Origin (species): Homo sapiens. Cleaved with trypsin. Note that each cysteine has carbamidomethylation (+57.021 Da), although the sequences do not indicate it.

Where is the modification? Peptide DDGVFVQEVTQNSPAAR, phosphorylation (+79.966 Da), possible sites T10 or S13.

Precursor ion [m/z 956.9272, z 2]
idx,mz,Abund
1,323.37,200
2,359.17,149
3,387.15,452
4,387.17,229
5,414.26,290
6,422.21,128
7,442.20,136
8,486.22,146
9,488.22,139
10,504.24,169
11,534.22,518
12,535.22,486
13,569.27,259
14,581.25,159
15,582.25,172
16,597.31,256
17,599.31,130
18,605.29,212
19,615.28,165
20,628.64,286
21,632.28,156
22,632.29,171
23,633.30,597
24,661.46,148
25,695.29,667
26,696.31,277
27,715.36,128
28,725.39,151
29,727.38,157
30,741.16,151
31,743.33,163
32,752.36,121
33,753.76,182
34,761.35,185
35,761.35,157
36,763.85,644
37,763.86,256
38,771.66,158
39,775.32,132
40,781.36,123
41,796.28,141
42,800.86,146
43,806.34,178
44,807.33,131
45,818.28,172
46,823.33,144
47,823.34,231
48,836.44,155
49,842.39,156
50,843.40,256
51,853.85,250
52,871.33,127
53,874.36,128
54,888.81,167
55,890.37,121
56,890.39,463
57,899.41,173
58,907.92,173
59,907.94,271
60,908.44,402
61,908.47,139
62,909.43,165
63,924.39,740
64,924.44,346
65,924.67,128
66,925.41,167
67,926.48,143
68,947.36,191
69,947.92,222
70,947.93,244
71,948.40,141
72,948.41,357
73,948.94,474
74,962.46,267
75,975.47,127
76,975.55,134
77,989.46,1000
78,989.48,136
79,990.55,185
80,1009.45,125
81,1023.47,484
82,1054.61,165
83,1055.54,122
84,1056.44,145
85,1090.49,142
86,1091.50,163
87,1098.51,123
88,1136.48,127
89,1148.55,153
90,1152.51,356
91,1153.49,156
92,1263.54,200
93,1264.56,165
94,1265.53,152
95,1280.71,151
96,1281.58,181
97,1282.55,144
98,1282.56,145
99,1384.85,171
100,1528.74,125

Position of the modification: S13. Written out: DDGVFVQEVTQNS[Phospho]PAAR. Evidence: y5 at 581.25, y6 at 695.29 and y7 at 823.34. Fits S13. Does not fit T10.

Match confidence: 99%
Explained peaks: 581.25 (y5) | 695.29 (y6) | 823.34 (y7) | 924.39 (y8) | 1023.47 (y9) | 1152.51 (y10) | 763.85 (y13^2) | 899.41 (y16^2) | 387.15 (b4) | 534.22 (b5) | 633.30 (b6) | 761.35 (b7) | 890.39 (b8) | 989.46 (b9) | 1090.49 (b10) | 597.31 (y6-H3PO4) | 1263.54 (y11-NH3) | 632.28 (y11-NH3^2) | 615.28 (b6-H2O) | 743.33 (b7-H2O) | 605.29 (a6) | 907.94 (prec-H3PO4^2) | 947.92 (prec-H2O^2) | 948.41 (prec-NH3^2) | 504.24 (internal-FVQE) | 908.44 (prec-H3PO4^2 iso1) | 1091.50 (b10 iso1)